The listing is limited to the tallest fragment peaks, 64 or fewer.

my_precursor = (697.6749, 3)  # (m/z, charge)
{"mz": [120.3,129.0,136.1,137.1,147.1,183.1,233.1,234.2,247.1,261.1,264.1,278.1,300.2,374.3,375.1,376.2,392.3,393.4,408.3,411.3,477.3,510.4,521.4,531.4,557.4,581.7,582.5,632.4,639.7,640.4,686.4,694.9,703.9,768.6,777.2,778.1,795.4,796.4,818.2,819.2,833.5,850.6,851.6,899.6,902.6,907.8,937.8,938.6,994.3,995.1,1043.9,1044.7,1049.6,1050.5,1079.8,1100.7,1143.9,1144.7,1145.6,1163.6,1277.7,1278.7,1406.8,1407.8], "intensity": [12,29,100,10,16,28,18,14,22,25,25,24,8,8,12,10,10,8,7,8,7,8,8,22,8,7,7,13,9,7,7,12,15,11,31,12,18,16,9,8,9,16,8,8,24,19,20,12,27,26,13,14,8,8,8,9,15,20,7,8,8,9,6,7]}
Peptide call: YNNFFQDLAWRDLFNK, probability 99%
PTMs: none
Calculated monoisotopic mass: 2090.0010 Da
Precursor error: +0.9 ppm
Matched intensity: 37%
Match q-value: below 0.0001
Source protein: Phosphofurin acidic cluster sorting protein 2 (Pacs2, Q3V3Q7)
Position in protein: 576-591
Protein's organism: Mus musculus
Fragment ions: 147.1 [y1], 261.1 [y2], 408.3 [y3], 521.4 [y4], 1049.6 [y8], 581.7 [y9(2+)], 1277.7 [y10], 639.7 [y10(2+)], 777.2 [y12(2+)], 850.6 [y13(2+)], 278.1 [b2], 392.3 [b3], 686.4 [b5], 557.4 [b9(2+)], 129.0 [y1-H2O], 375.1 [b3-NH3], 833.5 [b13-H2O(2+)], 120.3 [immonium F], 136.1 [immonium Y]

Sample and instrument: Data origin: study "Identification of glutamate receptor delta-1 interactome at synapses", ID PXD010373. Species of origin: Mus musculus. The study maps proteins that bind the glutamate receptor delta-1 (GluD1) at developing synapses, to explain how it organises inhibitory synapses. GluD1 was immunoprecipitated from synaptic membrane fractions of postnatal day 15 mouse brains in three independent replicates, each compared with a control pull-down using total rabbit IgG. Protein cleavage by trypsin. Measured on Orbitrap Fusion Lumos (HCD). The fragment scans are low resolution (about ±0.5 m/z).